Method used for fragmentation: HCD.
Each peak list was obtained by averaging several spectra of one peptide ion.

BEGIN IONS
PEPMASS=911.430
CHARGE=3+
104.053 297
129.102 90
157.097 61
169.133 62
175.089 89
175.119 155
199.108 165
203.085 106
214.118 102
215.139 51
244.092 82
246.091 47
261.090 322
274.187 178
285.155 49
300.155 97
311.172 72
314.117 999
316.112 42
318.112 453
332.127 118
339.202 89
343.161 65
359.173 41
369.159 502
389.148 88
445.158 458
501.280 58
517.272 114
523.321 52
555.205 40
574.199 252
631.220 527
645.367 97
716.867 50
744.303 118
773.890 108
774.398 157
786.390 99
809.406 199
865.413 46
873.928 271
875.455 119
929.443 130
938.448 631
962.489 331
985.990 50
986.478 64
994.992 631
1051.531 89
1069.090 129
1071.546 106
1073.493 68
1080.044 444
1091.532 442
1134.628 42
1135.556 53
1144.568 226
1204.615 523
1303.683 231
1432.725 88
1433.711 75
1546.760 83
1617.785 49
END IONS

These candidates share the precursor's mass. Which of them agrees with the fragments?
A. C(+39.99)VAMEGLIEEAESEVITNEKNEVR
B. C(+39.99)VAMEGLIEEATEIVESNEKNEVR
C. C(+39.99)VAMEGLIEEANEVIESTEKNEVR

C, that is, C(+39.99)VAMEGLIEEANEVIESTEKNEVR.

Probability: 99%
Peak labels:
104.053: imm(M)
175.089: internal-AM-28
175.119: y1
203.085: internal-AM
244.092: internal-NE
261.090: internal-ME
274.187: y2
300.155: internal-EGL
314.117: b3
318.112: internal-MEG
332.127: internal-AME
343.161: internal-NEV
389.148: internal-AMEG
445.158: b4
517.272: y4
574.199: b5
631.220: b6
645.367: y5
716.867: y12^2
744.303: b7
773.890: y13^2
774.398: y13^2+i
809.406: y14^2
865.413: y15-17^2
873.928: y15^2
875.455: y7
929.443: y16-18^2
938.448: y16^2
962.489: y8
985.990: y17-18^2
986.478: y17-17^2
994.992: y17^2
1051.531: y18^2
1080.044: y19^2
1091.532: y9
1135.556: y20-18^2
1144.568: y20^2
1204.615: y10
1303.683: y11
1432.725: y12
1433.711: y12+i
1546.760: y13